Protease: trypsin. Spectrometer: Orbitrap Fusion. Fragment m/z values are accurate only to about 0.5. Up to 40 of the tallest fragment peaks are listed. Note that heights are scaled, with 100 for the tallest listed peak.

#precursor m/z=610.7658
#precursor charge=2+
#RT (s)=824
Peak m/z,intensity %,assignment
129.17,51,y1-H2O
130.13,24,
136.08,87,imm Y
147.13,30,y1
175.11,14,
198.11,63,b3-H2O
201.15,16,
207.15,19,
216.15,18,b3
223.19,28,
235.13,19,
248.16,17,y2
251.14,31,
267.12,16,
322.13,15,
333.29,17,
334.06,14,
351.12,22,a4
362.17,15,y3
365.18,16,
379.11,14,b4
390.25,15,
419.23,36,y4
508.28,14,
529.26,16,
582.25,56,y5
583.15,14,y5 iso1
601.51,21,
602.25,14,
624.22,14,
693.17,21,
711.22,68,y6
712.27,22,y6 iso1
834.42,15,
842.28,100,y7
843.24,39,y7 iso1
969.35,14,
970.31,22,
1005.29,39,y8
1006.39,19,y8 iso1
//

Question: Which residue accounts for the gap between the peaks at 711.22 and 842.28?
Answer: Difference 131.06, in line with methionine (M) (residue mass 131.04).

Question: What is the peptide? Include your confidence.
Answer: GSAYMEYGNTK (99%)

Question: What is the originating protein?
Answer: FI01414p (Mtr3, Q9VW53, Drosophila melanogaster), residues 62 to 72.